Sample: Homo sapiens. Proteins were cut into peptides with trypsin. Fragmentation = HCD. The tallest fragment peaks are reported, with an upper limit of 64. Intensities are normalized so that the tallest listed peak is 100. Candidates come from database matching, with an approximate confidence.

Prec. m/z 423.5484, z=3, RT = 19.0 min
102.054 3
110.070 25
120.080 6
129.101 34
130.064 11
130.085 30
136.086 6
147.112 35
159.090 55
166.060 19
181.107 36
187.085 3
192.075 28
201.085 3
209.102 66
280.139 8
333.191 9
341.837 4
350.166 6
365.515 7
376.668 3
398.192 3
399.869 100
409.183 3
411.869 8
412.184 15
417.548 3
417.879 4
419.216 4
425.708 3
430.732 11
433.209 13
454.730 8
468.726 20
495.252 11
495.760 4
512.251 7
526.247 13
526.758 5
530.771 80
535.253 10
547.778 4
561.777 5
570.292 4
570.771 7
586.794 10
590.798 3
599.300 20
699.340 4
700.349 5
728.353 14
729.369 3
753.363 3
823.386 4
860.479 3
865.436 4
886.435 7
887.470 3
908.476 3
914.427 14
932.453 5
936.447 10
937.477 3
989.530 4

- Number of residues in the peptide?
  It contains 10 residues.

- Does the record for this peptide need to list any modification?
  No, nothing to report.

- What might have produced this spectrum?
  AHAEERELWK (0.99)

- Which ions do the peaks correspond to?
  147.112 -> y1, 333.191 -> y2, 430.732 -> y6(2+), 495.252 -> y7(2+), 530.771 -> y8(2+), 599.300 -> y9(2+), 399.869 -> y9(3+), 209.102 -> b2, 280.139 -> b3, 409.183 -> b4, 412.184 -> b7(2+), 936.447 -> b8, 468.726 -> b8(2+), 129.101 -> y1-18, 130.085 -> y1-17, 181.107 -> a2, 417.548 -> parent-18(3+), 201.085 -> internal-AE, 102.054 -> imm. E, 110.070 -> imm. H, 159.090 -> imm. W, 417.879 -> parent-18(3+) M+1